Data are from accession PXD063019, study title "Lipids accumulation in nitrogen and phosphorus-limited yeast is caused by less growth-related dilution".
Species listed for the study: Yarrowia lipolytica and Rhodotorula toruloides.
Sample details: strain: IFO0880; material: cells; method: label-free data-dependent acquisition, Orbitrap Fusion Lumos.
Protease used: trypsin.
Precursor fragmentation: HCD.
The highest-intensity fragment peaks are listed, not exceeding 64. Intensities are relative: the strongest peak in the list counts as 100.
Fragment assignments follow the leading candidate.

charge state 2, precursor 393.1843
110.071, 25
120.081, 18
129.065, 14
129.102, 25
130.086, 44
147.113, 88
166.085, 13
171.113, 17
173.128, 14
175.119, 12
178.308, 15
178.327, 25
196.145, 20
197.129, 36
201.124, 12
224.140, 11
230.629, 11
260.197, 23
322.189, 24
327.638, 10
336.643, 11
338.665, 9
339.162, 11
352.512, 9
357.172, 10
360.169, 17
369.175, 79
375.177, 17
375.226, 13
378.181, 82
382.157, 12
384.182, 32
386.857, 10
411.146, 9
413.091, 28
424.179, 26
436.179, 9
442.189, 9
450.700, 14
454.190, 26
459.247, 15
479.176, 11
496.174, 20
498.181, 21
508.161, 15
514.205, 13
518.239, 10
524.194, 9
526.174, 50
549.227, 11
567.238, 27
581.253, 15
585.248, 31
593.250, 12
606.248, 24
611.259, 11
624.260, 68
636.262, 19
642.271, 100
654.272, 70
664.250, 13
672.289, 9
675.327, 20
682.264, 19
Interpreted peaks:
  147.113 y1+
  260.197 y2+
  375.226 y3+
  514.205 y4+
  585.248 y5+
  672.289 y6+
  336.643 y6++
  201.124 b2+
  411.146 b4+
  526.174 b5+
  129.102 y1-H2O+
  130.086 y1-NH3+
  567.238 y5-H2O+
  654.272 y6-H2O+
  327.638 y6-H2O++
  508.161 b5-H2O+
  173.128 a2+
  498.181 a5+
  384.182 parent-H2O++
  413.091 int(SAD[Cation:Al]D)
Peptide call: ISADDIK, carrying an aluminium ion in place of three protons (+23.958 Da) at an undetermined site
Estimated confidence: 0.90
Runners-up: none